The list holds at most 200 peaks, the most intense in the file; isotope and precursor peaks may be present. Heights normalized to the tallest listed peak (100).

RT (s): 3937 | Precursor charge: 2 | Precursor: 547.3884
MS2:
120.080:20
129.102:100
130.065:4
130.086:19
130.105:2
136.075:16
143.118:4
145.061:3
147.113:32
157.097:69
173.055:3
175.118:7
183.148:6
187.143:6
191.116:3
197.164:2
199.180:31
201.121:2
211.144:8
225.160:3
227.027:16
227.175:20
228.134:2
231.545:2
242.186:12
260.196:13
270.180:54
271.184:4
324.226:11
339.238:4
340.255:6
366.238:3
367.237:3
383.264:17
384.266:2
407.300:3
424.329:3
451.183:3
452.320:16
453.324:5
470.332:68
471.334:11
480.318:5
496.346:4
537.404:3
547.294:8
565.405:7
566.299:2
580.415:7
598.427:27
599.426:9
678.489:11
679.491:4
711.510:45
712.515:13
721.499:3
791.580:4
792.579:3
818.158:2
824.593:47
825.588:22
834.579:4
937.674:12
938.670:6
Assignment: [+43.0058]-IILLKPIIK
Certainty: 0.90
PTMs: carbamylation on the N-terminus | Formula: C54H100N12O11 | Calculated monoisotopic mass: 1092.7635 Da | Mass error: -1.1 ppm | Matched intensity: 78% | Cleavages seen: 8 of 8 | Source protein: Cytoskeleton-associated protein 5 (CKAP5, Q14008) | Protein's organism: Homo sapiens | Precursor neutral mass: 1092.762 Da | Order not shown by the fragments: none
Interpreted peaks: 129.102: a1; 130.086: y1-NH3; 130.105: a1 isotope; 147.113: y1; 157.097: b1; 183.148: internal PI-CO; 199.180: internal IL-CO; 211.144: internal PI; 227.175: internal IL; 242.186: a2; 260.196: y2; 270.180: b2; 271.184: b2 isotope; 324.226: internal PII; 339.238: internal LKP; 383.264: b3; 384.266: b3 isotope; 452.320: y4-H2O; 453.324: y4-H2O isotope; 470.332: y4; 471.334: y4 isotope; 496.346: b4; 598.427: y5; 599.426: y5 isotope; 711.510: y6; 712.515: y6 isotope; 721.499: b6; 824.593: y7; 834.579: b7; 937.674: y8; 938.670: y8 isotope

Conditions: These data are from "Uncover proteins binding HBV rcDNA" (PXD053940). Sample source (organism): Homo sapiens. Experimental condition: strain: HepG2-NTCP-K7; material: cell extract; time: 5 min; extract: streptavidin bead pull-down, urea elution. Enzyme used for proteolysis: trypsin. The measurements used Orbitrap Exploris 480 as the mass spectrometer and HCD for fragmentation.